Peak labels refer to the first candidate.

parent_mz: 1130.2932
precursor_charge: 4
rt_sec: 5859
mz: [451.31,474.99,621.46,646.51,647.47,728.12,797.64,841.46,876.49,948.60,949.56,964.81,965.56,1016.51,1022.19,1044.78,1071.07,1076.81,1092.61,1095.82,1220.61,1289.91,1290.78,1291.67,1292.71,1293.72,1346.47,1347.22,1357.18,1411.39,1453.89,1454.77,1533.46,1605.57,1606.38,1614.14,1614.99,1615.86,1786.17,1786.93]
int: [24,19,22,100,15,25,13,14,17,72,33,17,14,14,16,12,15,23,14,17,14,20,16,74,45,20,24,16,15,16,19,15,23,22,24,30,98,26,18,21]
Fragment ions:
* 451.31 = y1+ +K[+304.2071]
* 621.46 = y3+ +GI
* 948.60 = y6+ +PTE
* 474.99 = y6++
* 1291.67 = y9+ +PDM
* 646.51 = y9++
* 1454.77 = y10+ +Y
* 728.12 = y10++
* 1453.89 = y22++
* 876.49 = b5+
* 1092.61 = b7+ +SE
* 1220.61 = b8+ +Q
* 1289.91 = b20++
* 1614.14 = b25++
* 1786.17 = b28++ +PDM
* 1346.47 = y20++ or b21++
* 949.56 = y6+ iso1
* 1292.71 = y9+ iso1
Leading candidate: [+304.2071]-SNQELSEQGTSFSQTC[+57.0215]LTQFLEDEYPDMPTEGIK[+304.2071]
Match confidence: 0.90
Runners-up: n/a
Mods: a TMTpro tag on the N-terminus, carbamidomethylation on C16 and a TMTpro tag on K34
Formula: C182[13C]14H303N43[15N]4O70S2
Theoretical neutral mass: 4517.1387 Da
Precursor mass error: +1.1 ppm
Matched intensity: 56%
Backbone bonds with an ion: 10 of 33
From protein: Large ribosomal subunit protein mL44 (MRPL44, Q9H9J2)
Precursor neutral mass: 4517.144 Da
Order taken from the database: S1-L5, S6-E7, G9-F12, S13-F20, L21-E24, P26-M28, P29-E31, G32-I33

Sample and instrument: Derived from Homo sapiens. Sample conditions: material: retina (macular punch inferior to fovea); mixed in multiplex: post-mortem interval 12 h and 18 h, 7 donors; fraction: high pH fraction 22% acetonitrile. The protease used was trypsin. MS/MS on Orbitrap Eclipse, fragmentation by CID. Fragment tolerance: 0.5 m/z.